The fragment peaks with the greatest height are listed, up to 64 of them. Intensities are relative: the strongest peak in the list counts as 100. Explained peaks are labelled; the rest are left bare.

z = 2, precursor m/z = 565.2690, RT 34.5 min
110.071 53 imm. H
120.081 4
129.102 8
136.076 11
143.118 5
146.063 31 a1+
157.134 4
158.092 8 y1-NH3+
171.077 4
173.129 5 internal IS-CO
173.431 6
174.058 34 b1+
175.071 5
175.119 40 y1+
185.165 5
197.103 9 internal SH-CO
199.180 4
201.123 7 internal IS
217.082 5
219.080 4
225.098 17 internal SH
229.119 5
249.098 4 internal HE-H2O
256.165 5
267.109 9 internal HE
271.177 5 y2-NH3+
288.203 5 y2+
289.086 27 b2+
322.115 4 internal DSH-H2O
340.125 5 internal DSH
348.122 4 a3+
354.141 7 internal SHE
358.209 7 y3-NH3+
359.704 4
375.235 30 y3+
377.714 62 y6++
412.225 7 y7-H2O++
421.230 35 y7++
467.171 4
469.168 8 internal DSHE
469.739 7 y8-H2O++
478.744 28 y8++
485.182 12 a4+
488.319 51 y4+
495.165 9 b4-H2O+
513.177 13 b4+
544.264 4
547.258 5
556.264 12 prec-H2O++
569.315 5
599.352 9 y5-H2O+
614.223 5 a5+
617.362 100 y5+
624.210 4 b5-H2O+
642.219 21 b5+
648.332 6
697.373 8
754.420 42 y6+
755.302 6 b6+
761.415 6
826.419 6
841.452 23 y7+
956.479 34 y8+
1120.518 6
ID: [+42.0106]-MDSHEISLR
ID confidence: confident
Alternatives: n/a
Modified residues: acetylation on the N-terminus; Calculated mass: 1128.5234 Da; Intensity explained: 86%; From protein: glycine--tRNA ligase (BVRB_006030, A0A0J8B6U7); Order not shown by the fragments: none

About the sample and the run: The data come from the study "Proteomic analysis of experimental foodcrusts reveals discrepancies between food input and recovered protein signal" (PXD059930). Salmon, beef fat and beetroot were mixed in 20% steps (21 mixtures), cooked repeatedly in ceramic vessels and the charred foodcrust was sampled after the 1st, 5th and 9th cooking and after 52 days of burial. Proteomics tested how well the recovered proteins reflect the food input. This deposit holds a few food reference runs and a foodcrust run. Proteins were cut into peptides with trypsin. Fragmentation by HCD; spectra measured on Orbitrap Fusion.